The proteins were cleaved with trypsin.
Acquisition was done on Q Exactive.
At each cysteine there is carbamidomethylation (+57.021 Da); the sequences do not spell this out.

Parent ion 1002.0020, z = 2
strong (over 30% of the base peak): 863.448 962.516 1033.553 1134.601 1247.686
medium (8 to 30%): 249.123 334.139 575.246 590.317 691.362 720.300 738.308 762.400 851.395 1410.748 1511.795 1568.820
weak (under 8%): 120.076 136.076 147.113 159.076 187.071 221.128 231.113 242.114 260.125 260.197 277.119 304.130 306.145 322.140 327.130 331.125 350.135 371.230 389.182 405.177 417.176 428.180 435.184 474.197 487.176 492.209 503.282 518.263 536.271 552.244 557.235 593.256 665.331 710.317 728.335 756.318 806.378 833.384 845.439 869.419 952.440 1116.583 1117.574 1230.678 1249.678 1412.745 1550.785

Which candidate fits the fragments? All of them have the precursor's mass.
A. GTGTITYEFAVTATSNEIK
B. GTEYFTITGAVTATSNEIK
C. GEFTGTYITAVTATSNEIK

(C)

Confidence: 99%
Fragment matches: y1 (147.113); y2 (260.197); y4 (503.282); y5 (590.317); y6 (691.362); y7 (762.400); y8 (863.448); y9 (962.516); y10 (1033.553); y11 (1134.601); y12 (1247.686); y13 (1410.748); y14 (1511.795); y15 (1568.820); b2 (187.071); b3 (334.139); b4 (435.184); b5 (492.209); b6 (593.256); b7 (756.318); y3-H2O (371.230); y8-H2O (845.439); y11-H2O (1116.583); y11-NH3 (1117.574); b4-H2O (417.176); b5-H2O (474.197); b6-H2O (575.246); b7-H2O (738.308); b8-H2O (851.395); b9-H2O (952.440); a2 (159.076); a3 (306.145); int(FT-CO) (221.128); int(FT-H2O) (231.113); int(TGT-H2O) (242.114); int(FT) (249.123); int(TGT) (260.125); int(EF) (277.119); int(GTY-H2O) (304.130); int(GTY) (322.140); int(SNE) (331.125); imm(Y) (136.076)